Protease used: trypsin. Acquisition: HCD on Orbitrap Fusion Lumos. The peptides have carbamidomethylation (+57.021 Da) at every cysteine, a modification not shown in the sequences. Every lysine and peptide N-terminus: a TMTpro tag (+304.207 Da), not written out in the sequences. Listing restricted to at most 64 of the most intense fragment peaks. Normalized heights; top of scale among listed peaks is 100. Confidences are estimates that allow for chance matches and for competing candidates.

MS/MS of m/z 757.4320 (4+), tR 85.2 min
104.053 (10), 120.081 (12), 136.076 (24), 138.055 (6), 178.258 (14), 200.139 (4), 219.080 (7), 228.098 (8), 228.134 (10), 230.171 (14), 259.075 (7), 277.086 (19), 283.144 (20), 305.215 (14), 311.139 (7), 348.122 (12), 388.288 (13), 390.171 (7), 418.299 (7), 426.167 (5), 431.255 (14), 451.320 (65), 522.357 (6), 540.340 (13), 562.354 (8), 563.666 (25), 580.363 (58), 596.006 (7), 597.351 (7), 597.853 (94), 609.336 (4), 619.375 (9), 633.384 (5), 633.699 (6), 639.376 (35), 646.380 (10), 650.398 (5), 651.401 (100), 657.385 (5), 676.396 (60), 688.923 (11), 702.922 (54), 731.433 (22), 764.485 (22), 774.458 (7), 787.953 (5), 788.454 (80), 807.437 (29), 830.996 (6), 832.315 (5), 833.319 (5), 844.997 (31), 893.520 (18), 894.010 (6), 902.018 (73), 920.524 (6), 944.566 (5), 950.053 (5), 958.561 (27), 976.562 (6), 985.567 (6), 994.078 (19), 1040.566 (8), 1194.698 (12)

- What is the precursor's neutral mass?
  3025.699 Da [(m/z − 1.00728) × 4].

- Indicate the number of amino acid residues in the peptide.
  Residues: 19.

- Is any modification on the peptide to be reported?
  Modified: yes (oxidation on M14).

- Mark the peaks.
  104.053	M immonium
200.139	internal-NI-CO
219.080	internal-AM(+15.99)
228.134	internal-NI
259.075	internal-M(+15.99)E-H2O
277.086	internal-M(+15.99)E
305.215	cleaved tag
348.122	internal-AM(+15.99)E
390.171	internal-M(+15.99)EI
418.299	b1
451.320	y1
540.340	b4++
562.354	y2-H2O
580.363	y2
597.853	b5++
609.336	internal-PIGNIN
633.384	y3-H2O
646.380	b6++
651.401	y3
702.922	b7++
731.433	b8++
764.485	y4
788.454	b9++
844.997	b10++
893.520	y5
902.018	b11++
950.053	b12-NH3++
958.561	b12++
976.562	y6-CH4SO
985.567	b13-NH3++
994.078	b13++
1040.566	y6
1194.698	b5

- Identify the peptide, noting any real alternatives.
  LNKDDPIGNINLAM(+15.99)EIAEK
Posterior probability: 99%

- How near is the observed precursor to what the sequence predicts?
  By calculation the m/z is 757.4308, which means an error of +1.6 ppm.

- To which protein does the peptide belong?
  Alpha-actinin-2 (Actn2, Q9JI91), residues 203 to 221.